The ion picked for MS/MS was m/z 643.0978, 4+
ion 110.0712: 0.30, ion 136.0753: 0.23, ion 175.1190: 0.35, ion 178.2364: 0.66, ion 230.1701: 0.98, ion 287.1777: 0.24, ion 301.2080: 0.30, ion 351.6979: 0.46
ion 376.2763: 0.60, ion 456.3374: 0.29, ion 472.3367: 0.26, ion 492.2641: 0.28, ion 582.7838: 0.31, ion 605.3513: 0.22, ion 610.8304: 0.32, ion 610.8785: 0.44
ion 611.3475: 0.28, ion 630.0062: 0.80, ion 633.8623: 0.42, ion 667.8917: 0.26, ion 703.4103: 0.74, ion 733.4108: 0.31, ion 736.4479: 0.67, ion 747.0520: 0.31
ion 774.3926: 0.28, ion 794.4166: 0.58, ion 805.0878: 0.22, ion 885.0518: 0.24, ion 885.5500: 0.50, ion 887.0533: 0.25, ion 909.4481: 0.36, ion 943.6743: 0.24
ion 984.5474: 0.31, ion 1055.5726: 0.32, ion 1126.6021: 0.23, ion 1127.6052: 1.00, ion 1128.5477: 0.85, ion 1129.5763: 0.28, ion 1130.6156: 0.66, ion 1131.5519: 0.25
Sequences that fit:
* [TMT6plex]-THVDALRAQLAPYSDELRER (99%)
Elemental formula: C108[13C]4H182N33[15N]O35
Calculated monoisotopic mass: 2568.3611 Da
Precursor mass error: +0.4 ppm
Share of listed intensity explained: 35%
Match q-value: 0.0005
From protein: Apolipoprotein A-I (APOA1, A0ABI7YH13)
Order not fixed by the main ion series: H2-D4, A5-R7, A8-Q9, P12-D15, R18-E19
Annotation: 110.0712 imm H, 136.0753 imm Y, 175.1190 y1, 230.1701 whole tag, 287.1777 y4++, 351.6979 y5++, 582.7838 y9++, 611.3475 b9++, 630.0062 y16+++, 667.8917 b10++, 703.4103 b11++, 747.0520 y19+++, 774.3926 y13++, 1055.5726 b17++

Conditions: Material from Felis catus was analysed. Sample details: material: kidney medulla. Protein cleavage by trypsin. Spectrometer: Orbitrap Fusion Lumos.